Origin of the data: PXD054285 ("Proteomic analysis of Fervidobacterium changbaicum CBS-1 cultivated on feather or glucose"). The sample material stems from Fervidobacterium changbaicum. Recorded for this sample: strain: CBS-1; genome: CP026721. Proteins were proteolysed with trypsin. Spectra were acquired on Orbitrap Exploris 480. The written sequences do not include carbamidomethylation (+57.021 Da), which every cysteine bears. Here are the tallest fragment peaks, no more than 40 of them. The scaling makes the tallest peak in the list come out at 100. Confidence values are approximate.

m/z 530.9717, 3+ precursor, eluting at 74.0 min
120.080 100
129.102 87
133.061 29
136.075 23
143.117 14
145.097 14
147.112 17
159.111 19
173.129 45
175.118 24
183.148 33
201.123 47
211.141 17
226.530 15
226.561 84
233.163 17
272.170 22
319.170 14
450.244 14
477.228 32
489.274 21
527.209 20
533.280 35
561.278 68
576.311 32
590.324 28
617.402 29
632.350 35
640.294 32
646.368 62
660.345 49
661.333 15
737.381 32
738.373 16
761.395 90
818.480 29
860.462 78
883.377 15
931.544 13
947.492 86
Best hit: RFEQVISNPLFLK - very strong, 99%
Mods: none
Calculated monoisotopic mass: 1589.8930 Da
Error: +0.2 ppm
Bond coverage: 6 of 12
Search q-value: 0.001
Precursor neutral mass: 1589.893 Da
Stretches of unproven order: R1-Q4, P9-L12
Peak labels: imm(F) = 120.080 | y1-H2O = 129.102 | y1 = 147.112 | b4 = 561.278 | y5 = 617.402 | a5 = 632.350 | b5 = 660.345 | y7 = 818.480 | b7 = 860.462
Likely co-fragmented peptide: LSVDLNFPR (2+), giving y1 = 175.118 | b2 = 201.123 | y2 = 272.170 | y4 = 533.280 | y5 = 646.368 | y6 = 761.395 | y8 = 947.492